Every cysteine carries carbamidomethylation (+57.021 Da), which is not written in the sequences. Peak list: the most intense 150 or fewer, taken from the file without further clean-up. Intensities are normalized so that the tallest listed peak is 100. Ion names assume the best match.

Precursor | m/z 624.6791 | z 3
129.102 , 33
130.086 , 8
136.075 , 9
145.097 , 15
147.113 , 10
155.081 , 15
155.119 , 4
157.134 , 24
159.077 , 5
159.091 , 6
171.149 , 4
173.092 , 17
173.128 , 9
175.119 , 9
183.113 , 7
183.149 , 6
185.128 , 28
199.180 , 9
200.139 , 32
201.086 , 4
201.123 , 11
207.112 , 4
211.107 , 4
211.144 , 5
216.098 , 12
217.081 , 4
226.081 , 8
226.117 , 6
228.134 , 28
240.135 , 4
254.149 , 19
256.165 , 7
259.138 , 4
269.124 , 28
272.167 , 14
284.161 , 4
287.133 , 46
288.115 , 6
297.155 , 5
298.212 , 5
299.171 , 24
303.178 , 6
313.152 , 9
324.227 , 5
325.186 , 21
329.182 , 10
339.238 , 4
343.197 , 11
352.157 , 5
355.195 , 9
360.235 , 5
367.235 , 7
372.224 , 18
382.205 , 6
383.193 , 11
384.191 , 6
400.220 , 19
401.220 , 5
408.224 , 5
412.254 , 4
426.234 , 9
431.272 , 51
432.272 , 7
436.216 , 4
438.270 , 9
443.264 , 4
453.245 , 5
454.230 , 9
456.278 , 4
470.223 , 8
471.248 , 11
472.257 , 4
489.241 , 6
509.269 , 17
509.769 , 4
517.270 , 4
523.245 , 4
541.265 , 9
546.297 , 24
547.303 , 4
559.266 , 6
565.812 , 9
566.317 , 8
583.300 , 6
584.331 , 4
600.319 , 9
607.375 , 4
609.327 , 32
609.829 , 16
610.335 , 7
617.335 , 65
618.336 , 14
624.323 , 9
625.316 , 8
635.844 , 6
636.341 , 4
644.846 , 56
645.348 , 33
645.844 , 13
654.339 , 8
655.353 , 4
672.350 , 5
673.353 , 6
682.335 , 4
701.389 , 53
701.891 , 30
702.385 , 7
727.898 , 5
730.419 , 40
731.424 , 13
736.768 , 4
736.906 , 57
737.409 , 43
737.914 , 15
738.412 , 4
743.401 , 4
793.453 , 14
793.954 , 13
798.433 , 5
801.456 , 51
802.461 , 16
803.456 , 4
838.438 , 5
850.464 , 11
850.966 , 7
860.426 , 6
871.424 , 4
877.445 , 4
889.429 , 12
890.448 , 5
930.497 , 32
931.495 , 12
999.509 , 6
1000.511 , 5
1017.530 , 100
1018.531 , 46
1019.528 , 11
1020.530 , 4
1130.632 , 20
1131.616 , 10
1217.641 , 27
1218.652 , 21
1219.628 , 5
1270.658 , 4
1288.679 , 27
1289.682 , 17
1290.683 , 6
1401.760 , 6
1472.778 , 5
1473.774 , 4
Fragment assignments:
  1017.530 y10
  617.335 y6
  736.906 y15^2
  644.846 y13^2
  701.389 y14^2
  431.272 y4
  801.456 y8
  1018.531 y10 M+1
  287.133 b3
  737.409 y15^2 M+1
  730.419 y7
  129.102 y1-H2O
  645.348 y13^2 M+1
  200.139 internal-NL-CO
  609.327 y12^2
  930.497 y9
  701.891 y14^2 M+1
  185.128 internal-LA
  269.124 b3-H2O
  228.134 internal-NL
  1288.679 y13
  1217.641 y12
  546.297 y5
  157.134 internal-LA-CO
  299.171 internal-NLA
  1218.652 y12 M+1
  400.220 b4
  372.224 a4
  509.269 y10^2
  1289.682 y13 M+1
  173.092 b2
  802.461 y8 M+1
  609.829 y12^2 M+1
  145.097 a2
  737.914 y15^2 M+2
  155.081 b2-H2O
  618.336 y6 M+1
  793.453 y16^2
  645.844 y13^2 M+2
  793.954 y16^2 M+1
  731.424 y7 M+1
  931.495 y9 M+1
  216.098 internal-TN
  201.123 internal-SI
  383.193 b4-NH3
  850.464 y17^2
  1019.528 y10 M+2
  343.197 internal-AIAS
  329.182 internal-TNL
  147.113 y1
  565.812 y11^2
  173.128 internal-SI-CO
  454.230 b5-NH3
  566.317 y11^2 M+1
  130.086 y1-NH3
  183.113 internal-SI-H2O
  256.165 internal-AIA
  610.335 y12^2 M+2
  850.966 y17^2 M+1
  432.272 y4 M+1
  382.205 b4-H2O
  1290.683 y13 M+2
  1401.760 y14
  635.844 y13-H2O^2
  999.509 y10-H2O
  401.220 b4 M+1
  453.245 b5-H2O
  360.235 y3
  727.898 y15-H2O^2
  159.077 internal-AS
  298.212 internal-LAI
  1000.511 y10-H2O M+1
  1270.658 y13-H2O
  584.331 b6
  217.081 internal-SE
  509.769 y10^2 M+1
  738.412 y15^2 M+3
  1020.530 y10 M+3
  636.341 y13-H2O^2 M+1
  201.086 internal-EA
  412.254 internal-NLAI
  547.303 y5 M+1
  259.138 a3
Ranking:
* ATNLAIASISEAIADAGRK | 0.99
PTMs: none
Mass error: +2.3 ppm
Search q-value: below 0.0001
From protein: Beta-ketoacyl synthase (BATR1942_00930, A0ABM9SYB9)
Taxon: Bacillus atrophaeus
Order not fixed by the main ion series: A1-T2, G17-R18

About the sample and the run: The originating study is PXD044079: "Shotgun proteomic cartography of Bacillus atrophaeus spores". Source organism: Bacillus atrophaeus ATCC 9372. Experimental condition: strain: ATCC 9372; material: spores; extract: SDS-PAGE single band, trypsin digest. Peptides were generated by digestion with trypsin. For these measurements the instrument was Q Exactive HF.